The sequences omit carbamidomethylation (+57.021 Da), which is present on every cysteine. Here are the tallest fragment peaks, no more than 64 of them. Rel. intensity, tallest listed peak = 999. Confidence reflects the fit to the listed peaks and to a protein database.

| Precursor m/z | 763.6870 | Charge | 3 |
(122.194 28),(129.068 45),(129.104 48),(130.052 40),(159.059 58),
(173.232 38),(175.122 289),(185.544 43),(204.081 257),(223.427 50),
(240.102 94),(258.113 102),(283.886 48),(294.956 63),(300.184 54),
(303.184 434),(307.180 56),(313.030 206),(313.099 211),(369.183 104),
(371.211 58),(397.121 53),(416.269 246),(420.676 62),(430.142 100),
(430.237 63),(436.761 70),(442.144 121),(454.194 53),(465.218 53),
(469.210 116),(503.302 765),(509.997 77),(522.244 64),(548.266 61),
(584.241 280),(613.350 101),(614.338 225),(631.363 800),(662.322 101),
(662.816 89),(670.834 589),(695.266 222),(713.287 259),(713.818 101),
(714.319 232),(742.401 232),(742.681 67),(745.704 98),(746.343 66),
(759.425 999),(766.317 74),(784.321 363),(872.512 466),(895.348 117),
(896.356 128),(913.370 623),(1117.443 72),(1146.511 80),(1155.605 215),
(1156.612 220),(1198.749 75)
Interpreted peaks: 175.122 (y1+), 303.184 (y2+), 416.269 (y3+), 503.302 (y4+), 631.363 (y5+), 759.425 (y6+), 872.512 (y7+), 436.761 (y7++), 613.350 (y5-H2O+), 614.338 (y5-NH3+), 307.180 (y5-H2O++), 742.401 (y6-NH3+), 371.211 (y6-H2O++)
Ranked matches:
1. (carb)-QNKDDEAEWQELQQSIQR selected as M+1, probability 60%
2. (carb)-QN(deam)KDDEAEWQELQQSIQR, probability 15%
3. (carb)-QNKDDEAEWQ(deam)ELQQSIQR, probability 10%
4. (carb)-Q(deam)NKDDEAEWQELQQSIQR, probability 5%
Protein's organism: Homo sapiens | Neutral mass: 2288.039 Da (M+1 peak)

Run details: This one is from Homo sapiens. Digested with trypsin. Fragmentation by HCD.